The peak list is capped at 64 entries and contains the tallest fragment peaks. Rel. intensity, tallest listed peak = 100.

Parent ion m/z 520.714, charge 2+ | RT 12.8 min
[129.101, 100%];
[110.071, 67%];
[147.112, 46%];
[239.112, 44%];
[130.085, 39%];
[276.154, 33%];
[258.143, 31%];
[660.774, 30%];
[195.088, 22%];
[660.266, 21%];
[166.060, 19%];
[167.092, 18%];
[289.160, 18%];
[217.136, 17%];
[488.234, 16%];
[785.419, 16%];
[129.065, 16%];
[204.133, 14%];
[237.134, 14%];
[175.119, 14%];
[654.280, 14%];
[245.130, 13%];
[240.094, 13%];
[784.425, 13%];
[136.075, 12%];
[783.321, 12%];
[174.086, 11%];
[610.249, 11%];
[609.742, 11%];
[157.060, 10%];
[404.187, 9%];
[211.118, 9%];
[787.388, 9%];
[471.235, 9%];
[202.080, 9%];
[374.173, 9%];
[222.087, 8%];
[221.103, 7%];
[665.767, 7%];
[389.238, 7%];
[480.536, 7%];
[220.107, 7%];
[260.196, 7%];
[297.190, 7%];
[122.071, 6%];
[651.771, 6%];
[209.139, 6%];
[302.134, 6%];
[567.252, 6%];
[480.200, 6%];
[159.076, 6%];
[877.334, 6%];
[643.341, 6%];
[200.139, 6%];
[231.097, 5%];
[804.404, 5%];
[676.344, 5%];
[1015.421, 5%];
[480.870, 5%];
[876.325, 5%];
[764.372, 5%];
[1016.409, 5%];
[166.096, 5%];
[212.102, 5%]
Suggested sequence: EQESYDNR (prob. 90%)
Molecular formula: C41H61N13O19 | Theoretical neutral mass: 1039.4207 Da | Intensity explained: 10% | Bond coverage: 6 of 7 | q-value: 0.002 | Protein's organism: Homo sapiens | Order not shown by the fragments: E1-Q2
Assignments:
* 289.160 = y2
* 175.119 = y1
* 654.280 = y5
* 240.094 = b2-18
* 136.075 = immonium Y
* 783.321 = y6
* 404.187 = y3
* 567.252 = y4

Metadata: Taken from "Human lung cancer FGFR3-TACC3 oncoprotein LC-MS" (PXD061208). This sample is of Homo sapiens origin. Conditions of this sample: strain: A549; material: cell lysate immunoprecipitate; extract: anti-FLAG immunoprecipitation. The digestion used trypsin. Instrument = Orbitrap Exploris 480; fragmentation = HCD.